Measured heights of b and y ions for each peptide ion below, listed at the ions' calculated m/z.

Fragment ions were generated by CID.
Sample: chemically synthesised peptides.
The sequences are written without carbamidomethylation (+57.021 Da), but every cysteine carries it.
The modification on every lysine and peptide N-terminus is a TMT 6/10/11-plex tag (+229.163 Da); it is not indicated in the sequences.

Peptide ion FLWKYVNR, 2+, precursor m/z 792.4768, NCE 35
289.162=0.03 "y2";
377.239=0.56 "b1";
388.230=0.07 "y3";
454.779=0.02 "y5^2+";
490.323=0.49 "b2";
517.334=0.22 "b4^2+";
547.819=0.12 "y6^2+";
551.294=0.25 "y4";
598.865=0.42 "b5^2+";
604.361=0.25 "y7^2+";
648.399=0.68 "b6^2+";
676.402=0.22 "b3";
705.421=1.00 "b7^2+";
908.552=0.34 "y5";
1033.660=0.29 "b4";
1094.631=0.69 "y6";
1196.723=0.14 "b5";
1207.715=0.59 "y7";
1295.792=0.17 "b6";
1409.835=0.51 "b7"

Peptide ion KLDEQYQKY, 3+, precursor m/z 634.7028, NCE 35
294.218=0.02 "b1^2+";
350.760=0.04 "b2^2+";
408.273=1.00 "b3^2+";
472.794=0.14 "b4^2+";
536.824=0.22 "b5^2+";
539.339=0.12 "y2";
587.428=0.08 "b1";
601.798=0.12 "y7^2+";
618.355=0.30 "b6^2+";
658.340=0.10 "y8^2+";
667.398=0.12 "y3";
682.385=0.17 "b7^2+";
700.512=0.02 "b2";
815.539=0.05 "b3";
830.461=0.09 "y4";
944.582=0.03 "b4";
958.520=0.05 "y5";
1072.640=0.02 "b5";
1087.562=0.21 "y6";
1202.589=0.01 "y7"

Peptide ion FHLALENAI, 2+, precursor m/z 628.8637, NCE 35
317.182=0.01 "y3";
349.713=0.06 "b4^2+";
377.239=0.01 "b1";
406.255=0.05 "b5^2+";
446.225=0.01 "y4";
470.776=0.16 "b6^2+";
514.298=0.10 "b2";
527.798=0.40 "b7^2+";
559.309=0.02 "y5";
563.316=1.00 "b8^2+";
698.419=0.11 "b4";
811.503=0.11 "b5";
940.545=0.08 "b6"

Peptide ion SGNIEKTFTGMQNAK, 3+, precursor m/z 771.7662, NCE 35
317.202=0.06 "b1";
345.211=0.04 "y4^2+";
374.224=0.04 "b2";
376.276=0.40 "y1";
447.313=0.35 "y2";
488.267=0.12 "b3";
544.329=0.27 "b6^2+";
561.356=0.27 "y3";
563.300=0.06 "y8^2+";
594.853=0.31 "b7^2+";
601.351=0.15 "b4";
613.824=0.04 "y9^2+";
668.387=0.48 "b8^2+";
689.414=0.33 "y4";
718.911=0.62 "b9^2+";
730.393=0.44 "b5";
747.422=0.58 "b10^2+";
792.453=0.31 "y10^2+";
812.942=0.33 "b11^2+";
820.455=0.10 "y5";
856.974=0.23 "y11^2+";
876.971=0.19 "b12^2+";
877.476=1.00 "y6";
913.516=0.15 "y12^2+";
933.993=0.65 "b13^2+";
969.511=0.25 "b14^2+";
970.537=0.15 "y13^2+";
978.524=0.42 "y7";
999.048=0.23 "y14^2+";
1087.651=0.06 "b6";
1125.592=0.10 "y8";
1188.699=0.04 "b7";
1226.640=0.12 "y9";
1624.877=0.02 "b11"

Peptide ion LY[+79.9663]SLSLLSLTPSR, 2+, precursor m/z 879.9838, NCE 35
262.151=0.02 "y2";
343.254=0.24 "b1";
359.204=0.53 "y3";
443.771=0.06 "y8^2+";
460.251=0.51 "y4";
573.336=0.27 "y5";
586.284=0.18 "b2";
587.346=0.04 "y11^2+";
660.367=1.00 "y6";
673.316=0.14 "b3";
773.452=0.62 "y7";
786.400=0.44 "b4";
873.432=0.01 "b5";
886.536=0.22 "y8";
973.568=0.55 "y9";
986.516=0.24 "b6";
1086.652=0.18 "y10";
1099.600=1.00 "b7";
1173.684=0.29 "y11";
1186.632=0.04 "b8";
1299.716=0.08 "b9";
1400.764=0.06 "b10";
1416.713=0.30 "y12";
1584.849=0.13 "b12"

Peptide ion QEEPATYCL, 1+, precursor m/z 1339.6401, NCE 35
487.271=0.30 "b2";
616.314=1.00 "b3";
713.367=0.11 "b4";
724.333=0.22 "y6";
784.404=0.37 "b5";
853.376=0.02 "y7";
885.452=0.45 "b6";
982.419=0.09 "y8";
1048.515=0.67 "b7";
1208.546=0.69 "b8"

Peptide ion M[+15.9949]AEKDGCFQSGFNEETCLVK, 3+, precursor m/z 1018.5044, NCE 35
376.276=0.81 "y1";
377.206=0.12 "b1";
448.243=0.06 "b2";
467.775=0.03 "b4^2+";
475.344=0.34 "y2";
489.778=0.03 "y6^2+";
525.289=1.00 "b5^2+";
553.799=0.03 "b6^2+";
577.285=0.06 "b3";
588.428=0.25 "y3";
633.815=0.06 "b7^2+";
707.349=0.16 "b8^2+";
713.366=0.03 "y10^2+";
748.459=0.62 "y4";
756.882=0.12 "y11^2+";
771.378=0.34 "b9^2+";
814.894=0.34 "b10^2+";
843.405=0.22 "b11^2+";
849.507=0.72 "y5";
894.445=0.06 "y13^2+";
916.939=0.19 "b12^2+";
934.543=0.09 "b4";
973.961=0.28 "b13^2+";
974.461=0.56 "y14^2+";
978.549=0.88 "y6";
1002.971=0.16 "y15^2+";
1038.482=0.50 "b14^2+";
1049.570=0.16 "b5";
1103.003=0.44 "b15^2+";
1106.592=0.03 "b6";
1107.592=0.25 "y7";
1153.527=0.22 "b16^2+";
1221.635=0.41 "y8";
1233.542=0.34 "b17^2+";
1239.114=0.47 "y17^2+";
1266.622=0.03 "b7";
1290.084=0.53 "b18^2+";
1303.635=0.12 "y18^2+";
1339.154=0.91 "y19^2+";
1368.703=0.16 "y9";
1413.691=0.09 "b8";
1425.724=0.38 "y10";
1512.757=0.38 "y11";
1541.749=0.09 "b9";
1628.781=0.09 "b10";
1640.815=0.03 "y12";
1787.884=0.09 "y13"

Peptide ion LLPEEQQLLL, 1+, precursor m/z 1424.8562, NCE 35
456.338=0.08 "b2";
682.434=0.07 "b4";
811.476=0.14 "b5";
939.535=0.13 "b6";
969.525=0.12 "y8";
1067.593=0.37 "b7";
1082.609=0.07 "y9";
1180.677=0.71 "b8";
1293.762=1.00 "b9"